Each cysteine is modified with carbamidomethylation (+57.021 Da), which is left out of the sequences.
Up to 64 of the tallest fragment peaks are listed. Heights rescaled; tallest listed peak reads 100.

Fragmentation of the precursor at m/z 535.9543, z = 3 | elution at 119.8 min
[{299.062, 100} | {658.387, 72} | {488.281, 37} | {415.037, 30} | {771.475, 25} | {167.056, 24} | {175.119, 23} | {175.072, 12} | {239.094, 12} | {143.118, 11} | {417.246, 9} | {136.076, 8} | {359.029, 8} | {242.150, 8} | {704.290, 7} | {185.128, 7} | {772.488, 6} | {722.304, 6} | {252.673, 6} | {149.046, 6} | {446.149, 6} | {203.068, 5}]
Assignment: DSDAGYLLLGLALER
P(correct): 0.99
Modified residues: none
Molecular formula: C71H116N18O24
Precursor mass error: +0.1 ppm
Explained intensity: 53%
Bond coverage: 8 of 14
Measured neutral mass: 1604.841 Da
Residues whose order the peaks leave open: D1-S2, D3-G5, Y6-L7, G10-L11, L13-E14
What each peak is: Y immonium (136.076) | a2+ (175.072) | y1+ (175.119) | internal-LA (185.128) | b2+ (203.068) | internal-GLA (242.150) | y3+ (417.246) | b5+ (446.149) | y4+ (488.281) | y6+ (658.387) | b7-H2O+ (704.290) | b7+ (722.304) | y7+ (771.475)

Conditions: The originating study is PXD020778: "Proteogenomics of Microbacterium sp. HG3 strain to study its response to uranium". The sample analysed here came from Microbacterium sp. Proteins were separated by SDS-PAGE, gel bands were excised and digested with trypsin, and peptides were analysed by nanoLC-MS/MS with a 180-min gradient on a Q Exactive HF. The sample: strain: HG3. Digest: trypsin. Mass spectrometer used: Q Exactive HF.